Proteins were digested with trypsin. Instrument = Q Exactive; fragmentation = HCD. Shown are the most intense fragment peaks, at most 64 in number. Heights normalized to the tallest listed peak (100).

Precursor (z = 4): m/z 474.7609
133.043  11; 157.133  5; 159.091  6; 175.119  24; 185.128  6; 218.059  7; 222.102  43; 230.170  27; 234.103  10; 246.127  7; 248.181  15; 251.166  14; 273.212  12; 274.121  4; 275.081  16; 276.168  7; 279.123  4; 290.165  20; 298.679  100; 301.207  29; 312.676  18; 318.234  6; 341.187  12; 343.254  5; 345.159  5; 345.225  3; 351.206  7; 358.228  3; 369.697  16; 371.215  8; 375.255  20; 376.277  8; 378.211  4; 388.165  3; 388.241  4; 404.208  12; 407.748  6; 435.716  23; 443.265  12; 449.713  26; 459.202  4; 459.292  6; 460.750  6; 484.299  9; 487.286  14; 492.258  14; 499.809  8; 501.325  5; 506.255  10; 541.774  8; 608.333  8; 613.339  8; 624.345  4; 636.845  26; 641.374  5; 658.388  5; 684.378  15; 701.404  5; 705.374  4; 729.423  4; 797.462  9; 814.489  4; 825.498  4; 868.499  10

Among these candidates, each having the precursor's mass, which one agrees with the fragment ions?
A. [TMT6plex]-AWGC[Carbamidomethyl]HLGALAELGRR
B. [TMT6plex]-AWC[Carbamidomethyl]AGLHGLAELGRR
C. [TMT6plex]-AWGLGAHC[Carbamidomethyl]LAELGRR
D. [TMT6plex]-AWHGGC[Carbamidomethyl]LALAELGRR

The peptide is [TMT6plex]-AWHGGC[Carbamidomethyl]LALAELGRR (D).

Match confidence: almost certain
Ion assignments: 133.043 [Imm-C(cam)], 157.133 [int LA-CO], 159.091 [Imm-W], 175.119 [y1], 185.128 [int LA], 218.059 [int GC[Carbamidomethyl]], 230.170 [whole tag], 246.127 [int C[Carbamidomethyl]L-CO], 251.166 [y4 2+], 273.212 [a1], 274.121 [int C[Carbamidomethyl]L], 275.081 [int GGC[Carbamidomethyl]], 301.207 [b1], 312.676 [b3 2+], 341.187 [b4 2+], 345.159 [int C[Carbamidomethyl]LA], 351.206 [y6 2+], 369.697 [b5 2+], 371.215 [y3-NH3], 388.165 [int GGC[Carbamidomethyl]L], 388.241 [y3], 407.748 [y7 2+], 443.265 [y8 2+], 449.713 [b6 2+], 459.292 [a2], 484.299 [y4-NH3], 487.286 [b2], 499.809 [y9 2+], 501.325 [y4], 506.255 [b7 2+], 541.774 [b8 2+], 608.333 [y11 2+], 613.339 [y5-NH3], 624.345 [b3], 636.845 [y12 2+], 684.378 [y6-NH3], 701.404 [y6], 705.374 [y13 2+], 797.462 [y7-NH3], 814.489 [y7], 868.499 [y8-NH3]